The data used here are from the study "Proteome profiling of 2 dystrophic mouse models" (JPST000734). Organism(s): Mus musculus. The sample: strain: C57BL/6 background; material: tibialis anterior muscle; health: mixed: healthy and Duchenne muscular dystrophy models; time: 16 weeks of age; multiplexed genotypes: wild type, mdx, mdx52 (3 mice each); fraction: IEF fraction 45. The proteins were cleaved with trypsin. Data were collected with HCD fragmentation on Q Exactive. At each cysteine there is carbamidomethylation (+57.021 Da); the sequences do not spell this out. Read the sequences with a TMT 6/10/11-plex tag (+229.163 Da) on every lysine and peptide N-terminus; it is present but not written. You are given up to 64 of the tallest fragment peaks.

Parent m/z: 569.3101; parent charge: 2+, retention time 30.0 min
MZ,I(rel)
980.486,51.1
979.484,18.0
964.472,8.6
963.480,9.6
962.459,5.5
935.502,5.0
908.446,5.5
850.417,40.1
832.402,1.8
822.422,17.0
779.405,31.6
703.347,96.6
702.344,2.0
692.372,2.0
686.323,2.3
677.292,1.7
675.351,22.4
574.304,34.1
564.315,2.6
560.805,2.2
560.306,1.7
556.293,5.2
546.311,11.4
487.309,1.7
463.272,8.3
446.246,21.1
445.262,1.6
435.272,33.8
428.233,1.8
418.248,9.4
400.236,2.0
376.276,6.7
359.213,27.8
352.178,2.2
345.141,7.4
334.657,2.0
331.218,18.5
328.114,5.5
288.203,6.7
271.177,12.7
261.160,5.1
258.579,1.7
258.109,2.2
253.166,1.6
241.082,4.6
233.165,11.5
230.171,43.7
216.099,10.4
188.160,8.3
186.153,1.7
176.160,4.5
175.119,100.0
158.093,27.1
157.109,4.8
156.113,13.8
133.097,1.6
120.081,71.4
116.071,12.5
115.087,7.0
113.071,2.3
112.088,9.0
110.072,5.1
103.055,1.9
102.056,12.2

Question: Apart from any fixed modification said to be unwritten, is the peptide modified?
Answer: Modifications to report: none.

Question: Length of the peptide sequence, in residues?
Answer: Residue count: 7.

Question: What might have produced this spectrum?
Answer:
#1 ESQEFLR | 0.99

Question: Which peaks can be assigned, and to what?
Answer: 102.06 [Imm-E] | 112.09 [Imm-R-17] | 120.08 [Imm-F] | 157.11 [y1-18] | 158.09 [y1-17] | 175.12 [y1] | 216.10 [internal-SQ] | 230.17 [cleaved tag] | 233.17 [internal-FL-28] | 258.11 [internal-QE] | 261.16 [internal-FL] | 271.18 [y2-17] | 288.20 [y2] | 331.22 [a1] | 345.14 [internal-SQE] | 359.21 [b1] | 418.25 [a2] | 428.23 [b2-18] | 435.27 [y3] | 446.25 [b2] | 546.31 [a3] | 556.29 [b3-18] | 560.31 [prec-18^2+] | 560.81 [prec-18^2+ isotope] | 564.32 [y4] | 574.30 [b3] | 675.35 [y5-17] | 686.32 [b4-17] | 692.37 [y5] | 703.35 [b4] | 779.41 [y6] | 822.42 [a5] | 832.40 [b5-18] | 850.42 [b5]

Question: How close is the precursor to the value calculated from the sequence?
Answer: The calculated m/z equals 569.3087; accordingly, the error equals +2.4 ppm.